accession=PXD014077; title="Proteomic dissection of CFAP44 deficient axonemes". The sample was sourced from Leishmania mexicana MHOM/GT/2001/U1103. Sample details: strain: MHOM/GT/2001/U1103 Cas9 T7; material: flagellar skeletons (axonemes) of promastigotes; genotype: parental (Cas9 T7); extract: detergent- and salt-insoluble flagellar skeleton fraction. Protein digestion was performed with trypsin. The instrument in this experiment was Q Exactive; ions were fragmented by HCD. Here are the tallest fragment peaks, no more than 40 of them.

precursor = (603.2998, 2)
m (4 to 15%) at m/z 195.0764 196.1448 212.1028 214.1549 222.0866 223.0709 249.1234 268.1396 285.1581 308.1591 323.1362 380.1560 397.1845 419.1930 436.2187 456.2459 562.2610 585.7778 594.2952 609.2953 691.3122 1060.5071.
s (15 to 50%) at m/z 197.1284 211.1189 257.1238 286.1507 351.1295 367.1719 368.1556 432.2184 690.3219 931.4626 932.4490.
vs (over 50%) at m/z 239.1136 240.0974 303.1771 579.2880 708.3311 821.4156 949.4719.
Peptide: QQQIEFEQR
Chance of being right: 0.99
Not ruled out: -
Formula: C51H80N16O18
Intensity explained: 75%
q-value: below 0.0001
Protein match: Radial spoke protein 3 (LMXM_27_0520, E9AYV3)
Location: 214-222
Observed mass: 1204.585 Da
Stretches of unproven order: Q8-R9
Peak annotations: 239.1136: b2-H2O | 240.0974: b2-NH3 | 257.1238: b2 | 286.1507: y2-NH3 | 303.1771: y2 | 367.1719: b3-H2O | 368.1556: b3-NH3 | 432.2184: y3 | 562.2610: y4-NH3 | 579.2880: y4 | 594.2952: p-H2O++ | 609.2953: b5-H2O | 690.3219: y5-H2O | 708.3311: y5 | 821.4156: y6 | 931.4626: y7-H2O | 932.4490: y7-NH3 | 949.4719: y7 | 1060.5071: y8-NH3